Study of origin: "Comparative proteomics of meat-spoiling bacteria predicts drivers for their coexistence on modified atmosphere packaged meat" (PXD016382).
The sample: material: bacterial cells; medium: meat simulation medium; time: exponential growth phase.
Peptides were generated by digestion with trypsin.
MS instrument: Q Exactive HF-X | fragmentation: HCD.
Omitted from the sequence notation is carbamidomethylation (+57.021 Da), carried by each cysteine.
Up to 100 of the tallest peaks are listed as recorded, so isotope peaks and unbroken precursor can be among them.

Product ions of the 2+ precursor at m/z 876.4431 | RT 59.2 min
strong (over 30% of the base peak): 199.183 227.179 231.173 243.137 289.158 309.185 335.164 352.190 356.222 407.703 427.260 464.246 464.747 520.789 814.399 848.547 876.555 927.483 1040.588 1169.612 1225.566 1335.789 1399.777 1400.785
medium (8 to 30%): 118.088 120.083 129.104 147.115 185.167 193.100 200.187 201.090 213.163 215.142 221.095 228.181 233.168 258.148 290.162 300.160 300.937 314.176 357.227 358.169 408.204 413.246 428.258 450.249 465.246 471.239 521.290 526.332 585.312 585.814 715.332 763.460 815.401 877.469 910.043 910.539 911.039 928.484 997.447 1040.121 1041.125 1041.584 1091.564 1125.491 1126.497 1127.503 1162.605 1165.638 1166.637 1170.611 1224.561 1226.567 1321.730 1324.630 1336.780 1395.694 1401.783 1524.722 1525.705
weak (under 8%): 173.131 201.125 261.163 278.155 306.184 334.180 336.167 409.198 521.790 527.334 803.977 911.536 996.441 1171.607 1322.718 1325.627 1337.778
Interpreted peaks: 129.10 -> y1-H2O, 147.12 -> y1, 199.18 -> a2, 200.19 -> a2 isotope, 227.18 -> b2, 228.18 -> b2 isotope, 278.16 -> y2, 356.22 -> b3, 357.23 -> b3 isotope, 427.26 -> b4, 526.33 -> b5, 527.33 -> b5 isotope, 1525.71 -> y13
Best candidate: LIEAVVETDEDLM(+15.99)MK (confidence 0.80); LIEAVVETDEDLMM(+15.99)K (confidence 0.10)
Positional isomers that this scan does not fully resolve.
Source protein: Elongation factor G (fusA, A0A2R7ZU98); Location: 215-229